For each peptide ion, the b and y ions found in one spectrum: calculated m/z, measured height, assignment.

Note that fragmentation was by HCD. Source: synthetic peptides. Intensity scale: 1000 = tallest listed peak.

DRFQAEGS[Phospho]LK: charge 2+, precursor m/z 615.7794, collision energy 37
	m/z 147.1128, intensità 870 "y1+"
	m/z 260.1969, intensità 130 "y2+"
	m/z 272.1353, intensità 160 "b2+"
	m/z 309.6534, intensità 30 "b5++"
	m/z 374.1747, intensità 30 "b6++"
	m/z 419.2037, intensità 120 "b3+"
	m/z 547.2623, intensità 370 "b4+"
	m/z 618.2994, intensità 510 "b5+"
	m/z 747.3420, intensità 1000 "b6+"
	m/z 804.3635, intensità 310 "b7+"

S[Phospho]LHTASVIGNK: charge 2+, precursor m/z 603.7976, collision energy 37
	m/z 147.1128, intensità 780 "y1+"
	m/z 261.1557, intensità 460 "y2+"
	m/z 318.1772, intensità 1000 "y3+"
	m/z 418.1486, intensità 170 "b3+"
	m/z 431.2613, intensità 440 "y4+"
	m/z 463.7563, intensità 280 "y9++"
	m/z 530.3297, intensità 70 "y5+"
	m/z 590.2334, intensità 50 "b5+"
	m/z 617.3617, intensità 230 "y6+"
	m/z 677.2654, intensità 80 "b6+"
	m/z 688.3988, intensità 300 "y7+"
	m/z 789.4465, intensità 780 "y8+"

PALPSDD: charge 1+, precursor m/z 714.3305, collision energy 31
	m/z 169.0972, intensità 290 "b2+"
	m/z 249.0717, intensità 30 "y2+"
	m/z 282.1812, intensità 160 "b3+"
	m/z 336.1038, intensità 80 "y3+"
	m/z 379.2340, intensità 20 "b4+"
	m/z 433.1565, intensità 1000 "y4+"
	m/z 546.2406, intensità 160 "y5+"
	m/z 581.2930, intensità 30 "b6+"